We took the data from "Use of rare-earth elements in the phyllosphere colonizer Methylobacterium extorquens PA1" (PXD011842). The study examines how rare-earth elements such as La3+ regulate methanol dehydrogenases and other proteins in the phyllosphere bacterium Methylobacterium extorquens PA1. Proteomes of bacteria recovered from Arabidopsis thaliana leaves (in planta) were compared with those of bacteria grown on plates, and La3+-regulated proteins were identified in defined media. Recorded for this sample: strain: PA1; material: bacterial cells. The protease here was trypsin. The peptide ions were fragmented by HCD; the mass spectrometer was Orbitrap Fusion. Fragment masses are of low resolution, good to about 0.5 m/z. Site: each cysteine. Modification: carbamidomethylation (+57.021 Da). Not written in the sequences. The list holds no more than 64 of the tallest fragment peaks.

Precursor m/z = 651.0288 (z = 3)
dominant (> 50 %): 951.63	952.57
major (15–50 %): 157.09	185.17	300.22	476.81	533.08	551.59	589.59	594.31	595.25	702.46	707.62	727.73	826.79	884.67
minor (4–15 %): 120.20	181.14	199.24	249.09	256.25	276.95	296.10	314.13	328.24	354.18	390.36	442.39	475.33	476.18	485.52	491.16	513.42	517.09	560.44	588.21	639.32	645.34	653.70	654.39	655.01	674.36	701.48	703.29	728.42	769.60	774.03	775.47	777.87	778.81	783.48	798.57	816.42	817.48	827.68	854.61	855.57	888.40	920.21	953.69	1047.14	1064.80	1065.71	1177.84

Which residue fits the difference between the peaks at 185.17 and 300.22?
Peak-to-peak difference 115.05; matches aspartate (D), residue mass 115.03.

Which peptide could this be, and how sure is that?
- LADPTFELLPFLGFSKR	99%

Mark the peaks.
{"imm. F": 120.20, "a2 or y1-18": 157.09, "b2": 185.17, "b3": 300.22, "y6^2": 354.18, "y3": 390.36, "y8^2": 476.18, "y12^3": 485.52, "y9^2": 533.08, "y14^3": 551.59, "y10^2": 589.59, "y5": 594.31, "y6": 707.62, "y12^2": 727.73, "y13^2": 777.87, "y14^2": 826.79, "y7": 854.61, "y8": 951.63, "y9": 1064.80, "y10": 1177.84}

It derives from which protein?
Vitamin B12-dependent ribonucleotide reductase (KEC54_06265, A0AAX3WK31), residues 801 to 817 (other genes whose proteins hold it: 2).

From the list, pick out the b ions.
b2 and b3.

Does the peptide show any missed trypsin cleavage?
1 left uncut: after K16.

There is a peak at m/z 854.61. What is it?
It is y7 at m/z 854.61: the last 7 residues (FLGFSKR), charge 1+.